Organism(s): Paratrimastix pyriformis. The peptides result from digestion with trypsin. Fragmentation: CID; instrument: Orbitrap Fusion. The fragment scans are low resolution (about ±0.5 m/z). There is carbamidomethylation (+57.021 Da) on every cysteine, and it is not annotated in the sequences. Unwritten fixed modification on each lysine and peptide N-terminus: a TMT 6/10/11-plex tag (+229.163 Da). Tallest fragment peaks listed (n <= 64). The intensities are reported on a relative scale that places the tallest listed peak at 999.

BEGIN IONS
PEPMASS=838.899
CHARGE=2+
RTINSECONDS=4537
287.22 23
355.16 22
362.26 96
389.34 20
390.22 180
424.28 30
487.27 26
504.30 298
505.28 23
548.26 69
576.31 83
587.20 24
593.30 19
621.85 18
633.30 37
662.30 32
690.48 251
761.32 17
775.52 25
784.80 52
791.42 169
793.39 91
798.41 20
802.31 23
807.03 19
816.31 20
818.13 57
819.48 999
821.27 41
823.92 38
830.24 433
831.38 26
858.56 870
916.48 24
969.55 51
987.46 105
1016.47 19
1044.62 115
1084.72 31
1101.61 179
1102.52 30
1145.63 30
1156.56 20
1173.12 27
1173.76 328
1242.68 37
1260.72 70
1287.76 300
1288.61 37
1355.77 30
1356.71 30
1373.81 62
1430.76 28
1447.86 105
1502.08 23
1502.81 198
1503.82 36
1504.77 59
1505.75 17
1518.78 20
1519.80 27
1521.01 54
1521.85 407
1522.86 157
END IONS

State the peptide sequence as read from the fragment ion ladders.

The precursor has m/z 838.899 and charge 2+, which gives a neutral mass of 1675.783 Da.

y series, reading in from the C-terminus, initial value water plus a proton (19.018):
y? 504.30: +485.28 = a gap that could be K(+229.16) + Q
y? 633.30: +129.00 = E
y? 858.56: +225.26 = a gap that could be P + Q
y? 987.46: +128.90 = E
y? 1101.61: +114.15 = N
y? 1287.76: +186.15 = W
From the last y ion to the whole peptide (MH+): 389.03 = C(+57.02) with the terminal +229.16

b series, N-terminal end first, starting from the mass of a proton (1.007):
b1 390.22: +389.21 = C(+57.02) with the terminal +229.16
b2 576.31: +186.09 = W
b3 690.48: +114.17 = N
b4 819.48: +129.00 = E
b5 916.48: +97.00 = P
b6 1044.62: +128.14 = Q
b7 1173.76: +129.14 = E
b8 1260.72: +86.96 = S
b9 1373.81: +113.09 = L/I
b10 1502.81: +129.00 = E
The whole peptide (MH+ - H2O) lies 155.97 above the last b ion, matching R

Answer: the peptide is CWNEPQESIER, with calculated mass 1675.783 Da. The mass differences alone cannot distinguish L from I.

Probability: 99%
Interpreted peaks: 287.22 = y2-NH3, 362.26 = a1, 390.22 = b1, 504.30 = y4, 505.28 = y4 isotope, 548.26 = a2, 576.31 = b2, 633.30 = y5, 690.48 = b3, 791.42 = a4, 819.48 = b4, 830.24 = precursor-H2O^2+, 858.56 = y7, 916.48 = b5, 969.55 = y8-H2O, 987.46 = y8, 1044.62 = b6, 1101.61 = y9, 1102.52 = y9 isotope, 1145.63 = a7, 1156.56 = b7-NH3, 1173.76 = b7, 1242.68 = b8-H2O, 1260.72 = b8, 1287.76 = y10, 1288.61 = y10 isotope, 1355.77 = b9-H2O, 1373.81 = b9, 1502.81 = b10, 1503.82 = b10 isotope